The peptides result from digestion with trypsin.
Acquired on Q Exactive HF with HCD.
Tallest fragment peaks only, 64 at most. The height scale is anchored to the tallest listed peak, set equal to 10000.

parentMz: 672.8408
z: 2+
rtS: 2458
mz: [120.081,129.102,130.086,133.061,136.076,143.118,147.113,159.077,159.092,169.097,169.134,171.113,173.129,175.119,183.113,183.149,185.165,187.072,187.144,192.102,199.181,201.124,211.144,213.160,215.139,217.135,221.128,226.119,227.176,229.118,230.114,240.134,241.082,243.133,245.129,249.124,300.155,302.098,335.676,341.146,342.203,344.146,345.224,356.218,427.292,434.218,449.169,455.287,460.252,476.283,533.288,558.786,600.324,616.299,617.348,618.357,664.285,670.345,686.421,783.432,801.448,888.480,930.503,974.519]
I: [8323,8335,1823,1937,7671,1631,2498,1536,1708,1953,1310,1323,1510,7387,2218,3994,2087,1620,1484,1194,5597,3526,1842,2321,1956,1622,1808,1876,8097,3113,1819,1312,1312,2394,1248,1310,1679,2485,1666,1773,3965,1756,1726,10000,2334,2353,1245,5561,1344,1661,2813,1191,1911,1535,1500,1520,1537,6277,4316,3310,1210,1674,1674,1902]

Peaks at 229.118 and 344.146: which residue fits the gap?
With a residue mass of 115.027, aspartate (D) matches the gap of 115.028.

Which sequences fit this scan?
{"IN(+0.98)DAFLHVMQR": 0.99}

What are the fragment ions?
imm(F) (120.081) | y(1) (175.119) | a(2) (201.124) | b(2) (229.118) | internal N(+0.98)DA (302.098) | y(5)²⁺ (335.676) | b(3) (344.146) | y(3) (434.218) | internal N(+0.98)DAF (449.169) | y(4) (533.288) | y(9)²⁺ (558.786) | y(10)²⁺ (616.299) | y(5) (670.345) | y(6) (783.432) | y(7) (930.503)

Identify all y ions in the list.
y1, y3, y4, y5, y6, y7, y9 and y10.